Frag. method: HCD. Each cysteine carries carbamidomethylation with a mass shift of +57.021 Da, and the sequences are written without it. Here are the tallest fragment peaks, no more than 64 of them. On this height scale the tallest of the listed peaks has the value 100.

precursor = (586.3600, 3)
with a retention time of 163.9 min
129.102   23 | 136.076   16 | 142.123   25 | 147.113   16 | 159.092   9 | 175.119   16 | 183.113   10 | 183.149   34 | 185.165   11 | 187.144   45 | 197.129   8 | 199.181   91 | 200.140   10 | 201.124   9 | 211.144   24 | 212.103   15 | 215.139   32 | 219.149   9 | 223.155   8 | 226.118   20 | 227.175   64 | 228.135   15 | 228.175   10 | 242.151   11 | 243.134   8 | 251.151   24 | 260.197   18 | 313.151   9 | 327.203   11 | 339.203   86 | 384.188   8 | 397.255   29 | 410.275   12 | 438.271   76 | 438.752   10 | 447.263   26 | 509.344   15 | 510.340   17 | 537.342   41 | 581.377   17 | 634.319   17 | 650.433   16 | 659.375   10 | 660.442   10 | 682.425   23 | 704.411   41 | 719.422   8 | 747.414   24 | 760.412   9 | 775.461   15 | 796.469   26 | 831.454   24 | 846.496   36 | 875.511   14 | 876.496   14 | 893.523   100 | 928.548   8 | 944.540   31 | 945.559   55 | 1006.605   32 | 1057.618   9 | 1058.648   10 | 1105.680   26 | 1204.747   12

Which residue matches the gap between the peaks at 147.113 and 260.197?
The residue mass of leucine or isoleucine (L/I) is 113.084, which matches the gap of 113.084.

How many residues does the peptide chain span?
It contains 16 residues.

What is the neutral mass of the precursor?
A neutral mass of 1756.058 Da follows from (m/z − 1.00728) × 3.

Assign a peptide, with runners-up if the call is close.
ITPLQVVLPNTALHLK (confidence 99%)

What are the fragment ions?
129.102: y(1)-H2O
147.113: y(1)
187.144: a(2)
197.129: b(2)-H2O
215.139: b(2)
260.197: y(2)
313.151: PNT internal
327.203: QVV internal
339.203: PLQ internal
384.188: PNTA internal
397.255: y(3)
438.271: PLQV internal
438.752: y(8)-NH3++
447.263: y(8)++
510.340: y(4)
537.342: PLQVV internal
581.377: y(5)
682.425: y(6)
796.469: y(7)
875.511: y(8)-H2O
876.496: y(8)-NH3
893.523: y(8)
1006.605: y(9)
1105.680: y(10)
1204.747: y(11)

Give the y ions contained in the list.
y1, y2, y3, y4, y5, y6, y7, y8, y9, y10 and y11.

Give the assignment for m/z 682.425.
The annotation at m/z 682.425 is y(6), which stands for the last 6 residues (TALHLK), charge 1+.

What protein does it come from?
Major vault protein (MVP, Q14764), residues 109 to 124.

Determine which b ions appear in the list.
b2.